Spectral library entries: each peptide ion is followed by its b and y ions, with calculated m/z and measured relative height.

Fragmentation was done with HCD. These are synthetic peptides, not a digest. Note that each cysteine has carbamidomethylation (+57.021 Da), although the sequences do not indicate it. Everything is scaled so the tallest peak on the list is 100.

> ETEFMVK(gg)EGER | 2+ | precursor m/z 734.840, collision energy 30
175.119;13 <y1>
231.098;13 <b2>
304.162;3 <y2>
360.140;20 <b3>
361.183;27 <y3>
366.685;3 <y5++>
416.220;4 <y6++>
481.740;8 <y7++>
490.226;43 <y4>
507.209;13 <b4>
555.274;15 <y8++>
619.795;4 <y9++>
670.319;5 <y10++>
732.363;100 <y5>
831.432;93 <y6>
962.472;92 <y7>
1109.541;60 <y8>
1238.583;19 <y9>

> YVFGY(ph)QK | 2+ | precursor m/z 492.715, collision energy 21
263.139;38 <b2>
361.649;12 <y5++>
410.207;3 <b3>
411.183;2 <y6++>
518.201;1 <y3>
575.223;14 <y4>
722.291;100 <y5>
821.359;5 <y6>

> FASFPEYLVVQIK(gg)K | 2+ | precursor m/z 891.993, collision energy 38
147.113;5 <y1>
219.113;88 <b2>
306.145;65 <b3>
389.251;100 <y2>
453.213;2 <b4>
502.335;46 <y3>
630.393;24 <y4>
665.890;4 <y10++>
729.462;51 <y5>
828.530;31 <y6>
941.614;13 <y7>
1104.678;14 <y8>
1233.720;6 <y9>
1330.773;25 <y10>